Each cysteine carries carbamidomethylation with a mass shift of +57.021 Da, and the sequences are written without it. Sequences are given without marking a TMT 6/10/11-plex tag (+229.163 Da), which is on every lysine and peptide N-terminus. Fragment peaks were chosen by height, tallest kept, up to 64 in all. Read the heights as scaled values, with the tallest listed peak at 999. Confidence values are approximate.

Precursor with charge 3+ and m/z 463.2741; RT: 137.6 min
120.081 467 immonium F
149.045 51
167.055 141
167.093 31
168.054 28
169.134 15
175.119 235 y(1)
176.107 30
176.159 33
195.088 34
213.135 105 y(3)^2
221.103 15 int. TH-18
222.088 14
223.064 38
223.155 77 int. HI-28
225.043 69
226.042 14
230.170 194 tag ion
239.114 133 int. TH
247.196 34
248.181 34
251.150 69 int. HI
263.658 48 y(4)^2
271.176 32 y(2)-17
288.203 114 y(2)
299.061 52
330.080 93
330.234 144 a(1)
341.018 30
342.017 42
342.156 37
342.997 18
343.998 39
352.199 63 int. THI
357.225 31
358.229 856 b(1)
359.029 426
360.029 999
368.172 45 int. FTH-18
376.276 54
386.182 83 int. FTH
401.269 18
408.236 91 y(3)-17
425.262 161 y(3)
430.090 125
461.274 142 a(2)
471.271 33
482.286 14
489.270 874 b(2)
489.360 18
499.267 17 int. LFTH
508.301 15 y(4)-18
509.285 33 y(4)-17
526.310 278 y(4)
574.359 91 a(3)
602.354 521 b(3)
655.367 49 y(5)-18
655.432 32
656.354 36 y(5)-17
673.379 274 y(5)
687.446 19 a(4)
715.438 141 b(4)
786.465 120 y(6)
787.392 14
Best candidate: QMLLFTHIR
Estimated confidence: 0.99
Modifications: only the fixed ones
Molecular formula: C61[13C]4H107N16[15N]O14S
Calculated monoisotopic mass: 1386.8009 Da
Precursor mass error: -0.3 ppm
Explained intensity: 68%
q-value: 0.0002
Observed mass: 1386.800 Da

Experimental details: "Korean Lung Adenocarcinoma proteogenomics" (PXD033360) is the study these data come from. Organism: Homo sapiens. Sample conditions: material: lung tissue; clinical group: never-smoker lung adenocarcinoma without EGFR or ALK alteration; extract: tryptic peptides, high-pH reversed-phase fraction, global proteome; fraction: 3. The peptides result from digestion with trypsin. Instrument: Q Exactive (fragmentation by HCD).